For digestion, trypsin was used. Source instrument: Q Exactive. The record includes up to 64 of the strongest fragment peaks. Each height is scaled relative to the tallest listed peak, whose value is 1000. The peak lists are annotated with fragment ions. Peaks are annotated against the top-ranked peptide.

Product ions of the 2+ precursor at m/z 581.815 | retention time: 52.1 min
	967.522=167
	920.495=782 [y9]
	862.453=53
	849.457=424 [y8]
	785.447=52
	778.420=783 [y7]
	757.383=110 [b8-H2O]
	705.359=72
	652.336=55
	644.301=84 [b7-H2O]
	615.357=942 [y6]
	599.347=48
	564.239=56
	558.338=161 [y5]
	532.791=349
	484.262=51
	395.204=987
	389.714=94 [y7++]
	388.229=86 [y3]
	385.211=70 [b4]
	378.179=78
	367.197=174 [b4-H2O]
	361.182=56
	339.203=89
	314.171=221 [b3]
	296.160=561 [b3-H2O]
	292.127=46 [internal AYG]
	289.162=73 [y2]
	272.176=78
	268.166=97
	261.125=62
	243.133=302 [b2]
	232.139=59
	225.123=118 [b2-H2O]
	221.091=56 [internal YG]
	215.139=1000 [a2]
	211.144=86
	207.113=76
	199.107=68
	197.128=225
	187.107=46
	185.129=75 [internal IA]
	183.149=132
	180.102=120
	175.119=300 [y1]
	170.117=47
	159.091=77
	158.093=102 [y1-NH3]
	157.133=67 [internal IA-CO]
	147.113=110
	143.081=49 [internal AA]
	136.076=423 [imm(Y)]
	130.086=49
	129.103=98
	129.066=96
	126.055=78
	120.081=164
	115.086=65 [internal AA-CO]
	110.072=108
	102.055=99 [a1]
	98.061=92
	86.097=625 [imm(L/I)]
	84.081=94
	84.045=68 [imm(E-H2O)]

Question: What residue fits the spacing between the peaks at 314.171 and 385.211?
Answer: Subtraction gives 71.040, which matches the residue mass of alanine (A) (71.037).

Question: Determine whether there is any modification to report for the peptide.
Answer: None to report.

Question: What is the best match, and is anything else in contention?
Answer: EIAAYGGLVNR
Confidence in the match: 99%